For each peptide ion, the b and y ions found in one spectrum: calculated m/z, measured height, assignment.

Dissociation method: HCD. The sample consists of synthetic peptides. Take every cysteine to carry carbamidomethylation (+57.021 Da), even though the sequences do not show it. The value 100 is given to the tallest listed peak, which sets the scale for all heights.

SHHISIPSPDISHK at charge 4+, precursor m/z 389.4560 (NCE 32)
- {147.113, 33.1} "y1"
- {162.101, 3.0} "y4+++"
- {225.098, 100.0} "b2"
- {238.124, 13.5} "b4++"
- {242.648, 10.9} "y4++"
- {281.640, 42.0} "b5++"
- {284.172, 43.2} "y2"
- {294.156, 4.9} "y8+++"
- {338.182, 46.2} "b6++"
- {348.687, 52.6} "y6++"
- {362.157, 93.0} "b3"
- {371.204, 81.3} "y3"
- {386.709, 16.6} "b7++"
- {392.203, 17.7} "y7++"
- {430.225, 9.6} "b8++"
- {440.730, 13.9} "y8++"
- {475.241, 55.1} "b4"
- {484.288, 52.5} "y4"
- {562.273, 76.3} "b5"
- {599.315, 63.4} "y5"
- {675.357, 47.9} "b6"
- {696.367, 96.8} "y6"
- {783.400, 32.3} "y7"
- {880.452, 5.2} "y8"

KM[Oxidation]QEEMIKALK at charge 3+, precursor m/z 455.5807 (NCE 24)
- {147.113, 46.9} "y1"
- {276.138, 8.5} "b2"
- {331.234, 18.0} "y3"
- {331.644, 10.6} "b5++"
- {352.230, 30.2} "y6++"
- {416.752, 22.1} "y7++"
- {459.329, 47.7} "y4"
- {533.239, 24.1} "b4"
- {545.302, 15.6} "y9++"
- {553.273, 39.9} "b9++"
- {572.413, 48.4} "y5"
- {609.815, 46.2} "b10++"
- {618.820, 100.0} "y10++"
- {662.281, 53.3} "b5"
- {703.453, 29.4} "y6"
- {793.322, 37.6} "b6"
- {906.406, 30.8} "b7"

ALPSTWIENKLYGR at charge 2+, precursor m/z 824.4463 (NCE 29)
- {175.119, 5.5} "y1"
- {185.128, 2.0} "b2"
- {232.140, 3.3} "y2"
- {395.204, 3.4} "y3"
- {508.288, 2.0} "y4"
- {589.819, 1.6} "y9++"
- {640.343, 6.0} "y10++"
- {683.859, 1.4} "y11++"
- {708.880, 1.1} "b12++"
- {732.386, 100.0} "y12++"
- {750.426, 4.3} "y6"
- {788.928, 3.7} "y13++"
- {879.468, 10.2} "y7"
- {992.552, 12.1} "y8"
- {1178.632, 7.5} "y9"
- {1279.679, 4.3} "y10"
- {1463.764, 7.4} "y12"

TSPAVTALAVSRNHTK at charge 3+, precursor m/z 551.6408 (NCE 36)
- {147.113, 100.0} "y1"
- {189.087, 55.6} "b2"
- {248.160, 34.2} "y2"
- {548.815, 14.5} "y10++"
- {599.339, 58.1} "y11++"
- {648.873, 60.7} "y12++"
- {684.391, 67.2} "y13++"
- {732.918, 49.0} "y14++"
- {742.395, 54.2} "y6"
- {841.464, 15.4} "y7"
- {912.501, 74.7} "y8"
- {1025.585, 28.9} "y9"
- {1197.670, 11.2} "y11"

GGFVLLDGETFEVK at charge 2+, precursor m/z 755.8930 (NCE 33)
- {115.050, 0.3} "b2"
- {147.113, 10.1} "y1"
- {246.181, 15.4} "y2"
- {262.119, 100.0} "b3"
- {361.187, 53.1} "b4"
- {474.271, 22.9} "b5"
- {522.292, 12.0} "y4"
- {587.355, 4.2} "b6"
- {623.340, 16.0} "y5"
- {702.382, 1.3} "b7"
- {752.383, 3.6} "y6"
- {809.404, 42.4} "y7"
- {924.431, 68.6} "y8"
- {1037.515, 73.9} "y9"
- {1150.599, 60.7} "y10"
- {1249.667, 6.2} "y11"

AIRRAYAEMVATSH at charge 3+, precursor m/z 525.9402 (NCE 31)
- {156.077, 100.0} "y1"
- {185.128, 0.8} "b2"
- {243.109, 21.1} "y2"
- {249.169, 2.2} "b4++"
- {341.230, 0.7} "b3"
- {344.156, 6.1} "y3"
- {366.219, 0.8} "b6++"
- {401.738, 0.7} "b7++"
- {415.194, 7.3} "y4"
- {466.259, 11.6} "b8++"
- {514.262, 12.5} "y5"
- {531.779, 10.4} "b9++"
- {581.313, 17.1} "b10++"
- {616.832, 24.8} "b11++"
- {667.356, 35.8} "b12++"
- {710.872, 58.7} "b13++"
- {774.345, 1.2} "y7"